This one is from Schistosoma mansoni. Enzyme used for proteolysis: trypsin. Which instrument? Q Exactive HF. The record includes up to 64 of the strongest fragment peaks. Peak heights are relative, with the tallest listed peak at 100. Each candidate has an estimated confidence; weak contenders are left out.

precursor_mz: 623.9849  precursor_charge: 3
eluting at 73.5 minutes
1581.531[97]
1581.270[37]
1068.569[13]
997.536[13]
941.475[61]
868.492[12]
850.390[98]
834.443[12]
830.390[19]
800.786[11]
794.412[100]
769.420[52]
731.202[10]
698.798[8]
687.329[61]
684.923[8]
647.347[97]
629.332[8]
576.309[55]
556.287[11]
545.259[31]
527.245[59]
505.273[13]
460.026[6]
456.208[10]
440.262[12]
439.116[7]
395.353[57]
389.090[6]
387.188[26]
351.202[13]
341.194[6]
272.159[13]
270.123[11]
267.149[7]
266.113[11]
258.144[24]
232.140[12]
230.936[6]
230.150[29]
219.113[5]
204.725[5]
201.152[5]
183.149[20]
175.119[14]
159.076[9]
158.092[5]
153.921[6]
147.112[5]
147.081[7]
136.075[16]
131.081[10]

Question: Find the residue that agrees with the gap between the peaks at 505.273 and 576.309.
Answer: The residue matching the gap of 71.036 is alanine (A), residue mass 71.037.

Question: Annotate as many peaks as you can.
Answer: {"175.119": "y1 +R", "505.273": "y4 +QTT", "576.309": "y5 +A", "647.347": "y6 +A", "794.412": "y7 +F", "941.475": "y8 +F", "159.076": "b1 +[Carbamidomethyl]-T", "258.144": "b2 +V", "387.188": "b3 +E", "545.259": "b5 +SA", "830.390": "b8 +LGD", "158.092": "y1-NH3", "629.332": "y6-H2O", "456.208": "b4-H2O", "527.245": "b5-H2O", "131.081": "a1", "230.150": "a2", "219.113": "int FA", "272.159": "int SAL"}

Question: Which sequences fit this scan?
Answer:
* [Carbamidomethyl]-TVESALGDVFFAAQTTR	85%
* none of these	15%

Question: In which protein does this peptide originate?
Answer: Aldehyde dehydrogenase,putative (G4LWI3), residues 106 to 122 (not unique: other genes encoding it, 1).

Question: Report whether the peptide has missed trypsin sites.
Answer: None present.